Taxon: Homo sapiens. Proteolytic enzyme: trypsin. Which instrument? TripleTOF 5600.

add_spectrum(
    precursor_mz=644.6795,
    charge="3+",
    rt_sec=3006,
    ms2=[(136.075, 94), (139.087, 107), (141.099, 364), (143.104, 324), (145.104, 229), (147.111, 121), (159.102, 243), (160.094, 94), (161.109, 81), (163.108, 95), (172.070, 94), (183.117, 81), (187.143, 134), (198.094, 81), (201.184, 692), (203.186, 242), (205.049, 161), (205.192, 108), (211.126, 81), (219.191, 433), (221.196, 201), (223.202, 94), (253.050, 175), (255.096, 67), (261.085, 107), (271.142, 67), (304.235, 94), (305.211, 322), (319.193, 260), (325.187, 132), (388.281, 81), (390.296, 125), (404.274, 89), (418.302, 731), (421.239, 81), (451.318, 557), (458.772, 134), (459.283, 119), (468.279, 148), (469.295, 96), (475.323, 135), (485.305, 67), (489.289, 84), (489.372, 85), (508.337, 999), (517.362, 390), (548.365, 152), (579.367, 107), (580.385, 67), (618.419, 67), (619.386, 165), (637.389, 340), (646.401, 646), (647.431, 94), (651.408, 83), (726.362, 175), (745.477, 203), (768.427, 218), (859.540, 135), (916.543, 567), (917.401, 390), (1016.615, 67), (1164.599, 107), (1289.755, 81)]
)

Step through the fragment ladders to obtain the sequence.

The precursor, m/z 644.6795 with charge state 3+, has neutral mass 1931.017 Da.

Reading from the C-terminal end, the y series starts at water plus a proton (19.018):
y1 451.318: +432.300 = K(+304.21)
y2 508.337: +57.019 = G
y3 637.389: +129.052 = E
y4 768.427: +131.038 = M
Going from the last y ion to the whole peptide (MH+): 1163.60 = a gap, not read here

b series | from N-terminus | start H+ (1.007):
b1 418.302: +417.295 = L/I with the terminal +304.21
b2 517.362: +99.060 = V
b3 646.401: +129.039 = E
b4 745.477: +99.076 = V
b6 916.543: +171.066 = perhaps G + N (order unknown)
b8 1164.599: +248.056 = perhaps C(+45.99) + V (order unknown)

Reading, N- to C-terminus: (itraq8)-LVEV<gap 171.066><gap 248.056>MEGK(itraq8) (unresolved stretches are given as masses). L = Leu or Ile.

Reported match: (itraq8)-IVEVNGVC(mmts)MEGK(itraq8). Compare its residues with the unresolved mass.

171.066 Da is NG, whose residues add up to 171.064.
248.056 Da is VC(mmts), whose residues add up to 248.065.
Peptide mass: 1931.014 Da (calculated).

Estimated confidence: 99%
Peak labels:
ion	m/z
y1	451.318
y2	508.337
y3	637.389
y3(2+)	319.193
y4	768.427
b1	418.302
b2	517.362
b3	646.401
b4	745.477
b6	916.543
b8	1164.599
a1	390.296
a2	489.372
a3	618.419
int NG	172.070
int VNG	271.142
whole tag	305.211